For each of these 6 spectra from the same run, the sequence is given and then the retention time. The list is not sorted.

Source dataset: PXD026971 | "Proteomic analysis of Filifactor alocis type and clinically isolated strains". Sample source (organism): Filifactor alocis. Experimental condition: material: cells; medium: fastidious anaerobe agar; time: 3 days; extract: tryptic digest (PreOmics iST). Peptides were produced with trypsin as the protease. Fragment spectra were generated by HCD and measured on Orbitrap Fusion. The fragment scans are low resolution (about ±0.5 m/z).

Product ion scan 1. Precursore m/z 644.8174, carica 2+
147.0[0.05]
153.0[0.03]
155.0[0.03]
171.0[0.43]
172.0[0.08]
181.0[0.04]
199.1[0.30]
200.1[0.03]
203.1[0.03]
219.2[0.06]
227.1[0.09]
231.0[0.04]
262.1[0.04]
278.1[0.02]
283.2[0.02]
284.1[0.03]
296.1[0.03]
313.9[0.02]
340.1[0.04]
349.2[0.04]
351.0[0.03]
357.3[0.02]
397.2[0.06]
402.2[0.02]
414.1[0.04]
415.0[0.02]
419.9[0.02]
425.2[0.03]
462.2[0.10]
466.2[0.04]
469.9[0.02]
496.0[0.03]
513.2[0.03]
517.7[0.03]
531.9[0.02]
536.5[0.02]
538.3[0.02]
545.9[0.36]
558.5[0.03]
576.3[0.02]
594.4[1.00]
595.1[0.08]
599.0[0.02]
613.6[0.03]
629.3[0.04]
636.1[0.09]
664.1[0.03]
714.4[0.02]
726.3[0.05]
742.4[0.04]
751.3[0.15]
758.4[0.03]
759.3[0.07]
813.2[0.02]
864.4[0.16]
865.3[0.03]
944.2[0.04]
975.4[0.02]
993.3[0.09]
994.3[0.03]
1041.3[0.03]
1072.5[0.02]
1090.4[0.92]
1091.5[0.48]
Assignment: TPPELSSDISDK [confident, 99%]
Ion assignments: 147.0 = y1, 171.0 = a2, 181.0 = b2-H2O, 199.1 = b2, 262.1 = y2, 278.1 = b3-H2O, 296.1 = b3, 349.2 = y3, 397.2 = a4, 425.2 = b4, 462.2 = y4, 538.3 = b5, 545.9 = y10^2, 594.4 = y11^2, 636.1 = precursor-H2O^2, 751.3 = y7, 864.4 = y8, 865.3 = y8 iso1, 975.4 = y9-H2O, 993.3 = y9, 994.3 = y9 iso1, 1072.5 = y10-H2O, 1090.4 = y10, 1091.5 = y10 iso1
Recorded at 46.8 min

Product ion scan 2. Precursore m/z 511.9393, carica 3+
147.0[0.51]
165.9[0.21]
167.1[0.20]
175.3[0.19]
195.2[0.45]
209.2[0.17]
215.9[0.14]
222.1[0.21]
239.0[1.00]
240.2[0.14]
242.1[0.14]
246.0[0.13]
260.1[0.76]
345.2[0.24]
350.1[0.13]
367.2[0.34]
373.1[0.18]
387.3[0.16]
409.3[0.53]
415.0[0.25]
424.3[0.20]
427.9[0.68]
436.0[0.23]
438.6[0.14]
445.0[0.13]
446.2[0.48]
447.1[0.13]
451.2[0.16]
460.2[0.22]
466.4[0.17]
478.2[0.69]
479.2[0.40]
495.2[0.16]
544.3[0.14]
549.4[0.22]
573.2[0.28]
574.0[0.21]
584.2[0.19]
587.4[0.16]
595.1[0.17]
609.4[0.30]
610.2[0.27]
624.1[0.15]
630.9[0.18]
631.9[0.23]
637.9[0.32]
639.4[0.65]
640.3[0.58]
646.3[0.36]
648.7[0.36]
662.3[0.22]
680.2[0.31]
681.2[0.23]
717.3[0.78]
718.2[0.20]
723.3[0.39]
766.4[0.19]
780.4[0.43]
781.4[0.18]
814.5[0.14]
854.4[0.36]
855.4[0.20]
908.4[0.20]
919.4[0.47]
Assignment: THQTVIHAEAGEIK [confident, 99%]
Ion assignments: 147.0 = y1, 195.2 = y3^2, 239.0 = b2, 242.1 = y2-H2O, 260.1 = y2, 350.1 = b3-NH3 or y7-H2O^2, 367.2 = b3, 409.3 = b7^2, 427.9 = y8^2, 445.0 = b8^2, 446.2 = y4, 447.1 = y4 iso1, 451.2 = b4-NH3, 478.2 = y13^3, 573.2 = b11^2, 584.2 = y11^2, 637.9 = b12^2, 646.3 = y6, 648.7 = y12^2, 662.3 = b6-H2O, 680.2 = b6, 717.3 = y7, 718.2 = y7 iso1, 854.4 = y8, 855.4 = y8 iso1
Recorded at 27.4 min

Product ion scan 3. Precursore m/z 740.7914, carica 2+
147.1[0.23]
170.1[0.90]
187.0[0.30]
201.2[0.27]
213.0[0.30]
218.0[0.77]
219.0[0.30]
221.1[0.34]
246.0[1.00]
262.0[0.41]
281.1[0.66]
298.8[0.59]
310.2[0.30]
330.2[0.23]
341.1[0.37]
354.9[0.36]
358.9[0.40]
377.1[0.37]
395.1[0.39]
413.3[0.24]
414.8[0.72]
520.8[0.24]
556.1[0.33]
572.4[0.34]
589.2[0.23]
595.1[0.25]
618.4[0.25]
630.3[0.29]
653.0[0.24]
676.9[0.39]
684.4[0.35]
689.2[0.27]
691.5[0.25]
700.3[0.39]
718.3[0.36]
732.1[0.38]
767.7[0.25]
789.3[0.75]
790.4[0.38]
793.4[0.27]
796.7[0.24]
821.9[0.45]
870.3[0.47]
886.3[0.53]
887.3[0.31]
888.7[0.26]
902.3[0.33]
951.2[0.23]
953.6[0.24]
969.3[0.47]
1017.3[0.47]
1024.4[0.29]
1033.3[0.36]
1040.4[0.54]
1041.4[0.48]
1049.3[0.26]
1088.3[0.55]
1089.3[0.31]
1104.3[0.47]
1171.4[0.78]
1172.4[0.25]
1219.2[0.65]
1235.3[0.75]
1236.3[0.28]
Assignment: NMMAM[Oxidation]WQDM[Oxidation]YK [probable, 90%]
Ion assignments: 147.1 = y1, 218.0 = a2, 246.0 = b2, 310.2 = y2, 377.1 = b3, 595.1 = b5, 618.4 = y9^2, 700.3 = y5, 732.1 = precursor-H2O^2, 886.3 = y6, 887.3 = y6 iso1, 1033.3 = y7, 1104.3 = y8, 1171.4 = b9, 1172.4 = b9 iso1, 1235.3 = y9, 1236.3 = y9 iso1
Recorded at 63.3 min

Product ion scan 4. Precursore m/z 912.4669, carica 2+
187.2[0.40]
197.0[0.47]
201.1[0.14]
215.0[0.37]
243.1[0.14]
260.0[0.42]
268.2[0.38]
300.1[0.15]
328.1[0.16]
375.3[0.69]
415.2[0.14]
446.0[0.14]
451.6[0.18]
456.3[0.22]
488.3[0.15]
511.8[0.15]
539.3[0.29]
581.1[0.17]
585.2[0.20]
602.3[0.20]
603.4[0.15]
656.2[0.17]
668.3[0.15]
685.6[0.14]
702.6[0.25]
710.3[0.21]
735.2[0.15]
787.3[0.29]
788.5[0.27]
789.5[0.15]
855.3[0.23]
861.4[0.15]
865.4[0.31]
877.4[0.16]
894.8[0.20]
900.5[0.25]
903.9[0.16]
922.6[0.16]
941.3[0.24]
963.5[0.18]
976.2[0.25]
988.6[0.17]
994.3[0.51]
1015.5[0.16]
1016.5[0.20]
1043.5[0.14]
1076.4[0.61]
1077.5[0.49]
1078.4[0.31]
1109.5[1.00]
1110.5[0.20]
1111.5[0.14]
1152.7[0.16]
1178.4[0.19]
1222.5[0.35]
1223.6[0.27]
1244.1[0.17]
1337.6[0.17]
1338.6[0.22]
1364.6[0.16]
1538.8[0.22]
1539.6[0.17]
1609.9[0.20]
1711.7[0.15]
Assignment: ITASNDLDEYTLIDLK [confident, 99%]
Ion assignments: 187.2 = a2, 197.0 = b2-H2O, 215.0 = b2, 243.1 = y2-NH3, 260.0 = y2, 268.2 = b3-H2O, 375.3 = y3, 488.3 = y4, 585.2 = b6-NH3, 602.3 = b6, 702.6 = y6, 865.4 = y7, 941.3 = b9-H2O, 994.3 = y8, 1109.5 = y9, 1110.5 = y9 iso1, 1222.5 = y10, 1223.6 = y10 iso1, 1337.6 = y11, 1538.8 = y13, 1609.9 = y14
Recorded at 85.3 min

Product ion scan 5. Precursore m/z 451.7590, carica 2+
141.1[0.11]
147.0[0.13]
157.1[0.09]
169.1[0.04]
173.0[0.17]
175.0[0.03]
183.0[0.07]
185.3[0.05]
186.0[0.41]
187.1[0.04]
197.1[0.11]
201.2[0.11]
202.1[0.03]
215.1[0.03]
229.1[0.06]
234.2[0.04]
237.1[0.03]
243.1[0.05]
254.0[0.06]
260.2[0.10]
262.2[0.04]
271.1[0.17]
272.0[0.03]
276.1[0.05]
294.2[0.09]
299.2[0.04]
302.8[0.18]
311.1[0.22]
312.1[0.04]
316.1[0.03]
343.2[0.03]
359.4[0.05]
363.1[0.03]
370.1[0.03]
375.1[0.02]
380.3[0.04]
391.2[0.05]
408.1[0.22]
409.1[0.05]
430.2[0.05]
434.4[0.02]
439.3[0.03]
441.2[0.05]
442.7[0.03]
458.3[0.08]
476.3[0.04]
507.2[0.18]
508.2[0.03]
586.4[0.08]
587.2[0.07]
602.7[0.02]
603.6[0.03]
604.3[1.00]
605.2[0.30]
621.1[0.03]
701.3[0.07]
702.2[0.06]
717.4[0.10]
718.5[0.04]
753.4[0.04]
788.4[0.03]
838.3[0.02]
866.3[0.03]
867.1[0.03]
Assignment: GGALPVNFK [confident, 99%]
Ion assignments: 147.0 = y1, 186.0 = b3, 271.1 = a4, 276.1 = y2-H2O, 294.2 = y2, 299.2 = b4, 302.8 = y5^2, 391.2 = y3-NH3, 408.1 = y3, 409.1 = y3 iso1, 507.2 = y4, 508.2 = y4 iso1, 604.3 = y5, 605.2 = y5 iso1, 717.4 = y6, 718.5 = y6 iso1, 788.4 = y7
Recorded at 53.3 min

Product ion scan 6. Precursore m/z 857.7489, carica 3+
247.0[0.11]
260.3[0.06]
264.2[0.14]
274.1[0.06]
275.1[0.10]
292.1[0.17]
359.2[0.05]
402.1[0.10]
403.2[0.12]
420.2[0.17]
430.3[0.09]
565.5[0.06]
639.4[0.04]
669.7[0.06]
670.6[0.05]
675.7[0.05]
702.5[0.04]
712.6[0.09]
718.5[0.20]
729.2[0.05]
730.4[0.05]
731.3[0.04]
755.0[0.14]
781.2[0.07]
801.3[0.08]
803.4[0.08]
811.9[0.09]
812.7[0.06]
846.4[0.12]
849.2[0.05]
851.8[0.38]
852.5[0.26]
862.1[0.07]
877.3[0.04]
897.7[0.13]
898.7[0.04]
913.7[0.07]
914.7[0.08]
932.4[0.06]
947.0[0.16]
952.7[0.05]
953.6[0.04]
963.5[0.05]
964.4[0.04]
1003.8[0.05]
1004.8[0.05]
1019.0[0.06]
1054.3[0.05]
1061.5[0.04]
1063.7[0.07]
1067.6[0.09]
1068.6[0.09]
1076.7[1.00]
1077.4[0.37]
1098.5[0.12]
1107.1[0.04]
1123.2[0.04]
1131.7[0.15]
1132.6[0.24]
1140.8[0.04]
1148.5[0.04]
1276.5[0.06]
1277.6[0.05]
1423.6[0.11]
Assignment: QYQPEVEHHFSEQMANSVAVLK [confident, 99%]
Ion assignments: 260.3 = y2, 264.2 = a2, 274.1 = b2-H2O, 275.1 = b2-NH3, 292.1 = b2, 359.2 = y3, 402.1 = b3-H2O, 403.2 = b3-NH3, 420.2 = b3, 430.3 = y4, 712.6 = y13^2, 730.4 = y7, 781.2 = y14^2, 801.3 = y8, 846.4 = a7, 851.8 = precursor-H2O^3, 932.4 = y9, 963.5 = y17^2, 1019.0 = y18-H2O^2, 1067.6 = y19-H2O^2, 1076.7 = y19^2, 1107.1 = b19^2, 1140.8 = y20^2, 1148.5 = b9, 1276.5 = y12, 1423.6 = y13
Recorded at 64.1 min